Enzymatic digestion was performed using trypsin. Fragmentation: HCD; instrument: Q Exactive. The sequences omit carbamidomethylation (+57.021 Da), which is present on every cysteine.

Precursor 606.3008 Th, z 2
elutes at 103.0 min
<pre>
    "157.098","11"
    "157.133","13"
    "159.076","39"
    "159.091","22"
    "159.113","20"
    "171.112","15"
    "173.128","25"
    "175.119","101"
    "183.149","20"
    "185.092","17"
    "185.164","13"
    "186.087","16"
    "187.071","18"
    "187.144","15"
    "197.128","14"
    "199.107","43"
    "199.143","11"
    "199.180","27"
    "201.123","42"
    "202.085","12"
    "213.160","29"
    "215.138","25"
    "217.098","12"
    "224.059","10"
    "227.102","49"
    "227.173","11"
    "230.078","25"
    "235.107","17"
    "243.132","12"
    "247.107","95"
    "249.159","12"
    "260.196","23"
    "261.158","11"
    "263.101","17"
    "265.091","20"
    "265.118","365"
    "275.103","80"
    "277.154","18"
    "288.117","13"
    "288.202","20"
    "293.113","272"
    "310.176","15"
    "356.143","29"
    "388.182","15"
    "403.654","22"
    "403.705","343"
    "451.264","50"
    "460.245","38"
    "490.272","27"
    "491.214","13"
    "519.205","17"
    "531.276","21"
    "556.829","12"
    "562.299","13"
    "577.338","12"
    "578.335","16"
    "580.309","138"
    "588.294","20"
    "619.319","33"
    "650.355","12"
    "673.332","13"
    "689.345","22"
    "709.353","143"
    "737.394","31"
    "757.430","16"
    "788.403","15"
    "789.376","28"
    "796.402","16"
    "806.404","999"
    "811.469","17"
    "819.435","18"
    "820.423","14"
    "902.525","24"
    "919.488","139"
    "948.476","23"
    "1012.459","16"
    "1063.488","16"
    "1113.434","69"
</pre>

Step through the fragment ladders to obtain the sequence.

For precursor m/z 606.3008 and charge 2+: neutral mass 1210.587 Da.

y series, C-terminal end first, starting from the mass of water plus a proton (19.018):
y1 175.119: +156.101 = R
y2 288.202: +113.083 = L/I
y3 451.264: +163.062 = Y
y4 580.309: +129.045 = E
y5 709.353: +129.044 = E
y6 806.404: +97.051 = P
y7 919.488: +113.084 = L/I
Beyond the last y ion, up to the whole peptide (MH+): 292.11 = possibly E + Y (order not shown)

Putting the steps together: {292.11}LPEEYLR. This is not a full sequence. Any L could be I.

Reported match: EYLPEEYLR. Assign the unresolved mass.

292.11 Da is EY, whose residues add up to 292.106.
Calculated mass 1210.587 Da; observed 1210.587 Da.

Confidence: 99%
Fragment ions: 175.119 (y1); 199.107 (PE-CO internal); 227.102 (PE internal); 249.159 (YL-CO internal); 265.118 (a2); 275.103 (b2-H2O); 277.154 (YL internal); 288.202 (y2); 293.113 (b2); 356.143 (PEE internal); 388.182 (b3-H2O); 403.705 (y6^2); 451.264 (y3); 460.245 (y7^2); 519.205 (PEEY internal); 562.299 (y4-H2O); 580.309 (y4); 709.353 (y5); 789.376 (y6-NH3); 806.404 (y6); 919.488 (y7)